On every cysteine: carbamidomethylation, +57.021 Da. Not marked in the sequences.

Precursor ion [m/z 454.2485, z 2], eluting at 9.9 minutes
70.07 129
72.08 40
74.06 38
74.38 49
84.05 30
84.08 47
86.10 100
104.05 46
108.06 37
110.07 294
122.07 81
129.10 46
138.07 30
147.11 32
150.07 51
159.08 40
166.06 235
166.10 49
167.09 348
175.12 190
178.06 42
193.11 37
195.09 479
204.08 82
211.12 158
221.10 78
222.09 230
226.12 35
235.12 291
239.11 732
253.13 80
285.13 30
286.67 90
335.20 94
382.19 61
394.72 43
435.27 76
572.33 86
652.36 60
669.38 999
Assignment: THPHFIR, very strong, 98%
Modified residues: none
Theoretical neutral mass: 906.4824 Da
Error: +0.0 ppm
Share of listed intensity explained: 62%
Bond coverage: 4 of 6
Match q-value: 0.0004
Ion assignments:
70.07 129 imm. P
72.08 40 ?
74.06 38 a1
74.38 49 ?
84.05 30 ?
84.08 47 ?
86.10 100 imm. L/I
104.05 46 ?
108.06 37 ?
110.07 294 imm. H
122.07 81 ?
129.10 46 ?
138.07 30 ?
147.11 32 ?
150.07 51 ?
159.08 40 ?
166.06 235 ?
166.10 49 ?
167.09 348 ?
175.12 190 y1
178.06 42 ?
193.11 37 ?
195.09 479 ?
204.08 82 ?
211.12 158 a2
221.10 78 b2-H2O
222.09 230 ?
226.12 35 ?
235.12 291 int HP
239.11 732 b2
253.13 80 ?
285.13 30 int HF
286.67 90 y4^2
335.20 94 y5^2
382.19 61 int PHF
394.72 43 ?
435.27 76 y3
572.33 86 y4
652.36 60 y5-NH3
669.38 999 y5

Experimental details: Proteolysis was carried out with trypsin. Fragmentation type: HCD.